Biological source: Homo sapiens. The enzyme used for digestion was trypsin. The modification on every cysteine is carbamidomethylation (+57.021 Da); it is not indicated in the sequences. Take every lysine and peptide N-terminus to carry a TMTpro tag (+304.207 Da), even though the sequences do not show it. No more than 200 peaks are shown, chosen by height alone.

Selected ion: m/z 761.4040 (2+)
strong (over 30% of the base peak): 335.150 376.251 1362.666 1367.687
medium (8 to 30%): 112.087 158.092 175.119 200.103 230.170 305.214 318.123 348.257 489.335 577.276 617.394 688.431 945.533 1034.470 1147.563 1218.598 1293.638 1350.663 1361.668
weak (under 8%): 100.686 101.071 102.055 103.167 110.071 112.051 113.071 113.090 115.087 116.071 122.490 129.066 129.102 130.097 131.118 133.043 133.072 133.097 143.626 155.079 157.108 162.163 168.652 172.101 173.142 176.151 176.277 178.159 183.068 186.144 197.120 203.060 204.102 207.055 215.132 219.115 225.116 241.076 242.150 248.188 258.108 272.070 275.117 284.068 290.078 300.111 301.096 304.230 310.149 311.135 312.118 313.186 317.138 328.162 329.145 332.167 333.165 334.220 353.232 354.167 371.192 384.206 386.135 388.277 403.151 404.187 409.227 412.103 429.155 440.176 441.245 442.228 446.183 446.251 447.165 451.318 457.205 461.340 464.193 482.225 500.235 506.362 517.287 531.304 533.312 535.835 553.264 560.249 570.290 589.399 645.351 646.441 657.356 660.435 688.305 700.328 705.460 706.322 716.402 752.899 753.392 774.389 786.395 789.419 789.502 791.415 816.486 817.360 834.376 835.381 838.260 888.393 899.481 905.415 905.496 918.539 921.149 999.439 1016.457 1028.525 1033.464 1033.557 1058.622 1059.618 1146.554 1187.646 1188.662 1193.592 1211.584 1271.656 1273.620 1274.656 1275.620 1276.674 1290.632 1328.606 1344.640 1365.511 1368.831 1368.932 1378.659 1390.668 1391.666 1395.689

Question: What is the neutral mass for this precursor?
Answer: That works out to 1520.793 Da: (m/z − 1.00728) × 2.

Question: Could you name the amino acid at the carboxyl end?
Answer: Arginine (R).

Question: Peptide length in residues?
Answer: The peptide is 10 residues long.

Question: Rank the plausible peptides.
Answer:
* ALQAQEIECR, 0.99

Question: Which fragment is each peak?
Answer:
y1 175.119
y2 335.150
y3 464.193
y4 577.276
y5 706.322
y6 834.376
y7 905.415
y8 1033.464
y9 1146.554
b1 376.251
b2 489.335
b3 617.394
b4 688.431
b5 816.486
b6 945.533
b7 1058.622
y1-H2O 157.108
y1-NH3 158.092
y2-H2O 317.138
y2-NH3 318.123
y3-H2O 446.183
y3-NH3 447.165
y4-NH3 560.249
y5-H2O 688.305
y7-NH3 888.393
a1 348.257
a2 461.340
a3 589.399
a4 660.435
internal QA 200.103
internal LQ 242.150
internal QE 258.108
internal EC-H2O 272.070
internal EC 290.078
internal AQE-H2O 311.135
internal LQA 313.186
internal QAQ 328.162
internal AQE 329.145
internal QEI 371.192
internal LQAQ 441.245
internal AQEI 442.228
internal QAQE 457.205
internal QEIE 500.235
immonium Q 101.071
immonium E 102.055
immonium R-NH3 112.087
immonium C(cam) 133.043
whole tag 305.214
immonium R-NH3 isotope 113.090

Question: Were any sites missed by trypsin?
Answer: It has none.

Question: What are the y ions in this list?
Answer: y1, y2, y3, y4, y5, y6, y7, y8 and y9.

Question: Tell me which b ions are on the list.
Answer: b1, b2, b3, b4, b5, b6 and b7.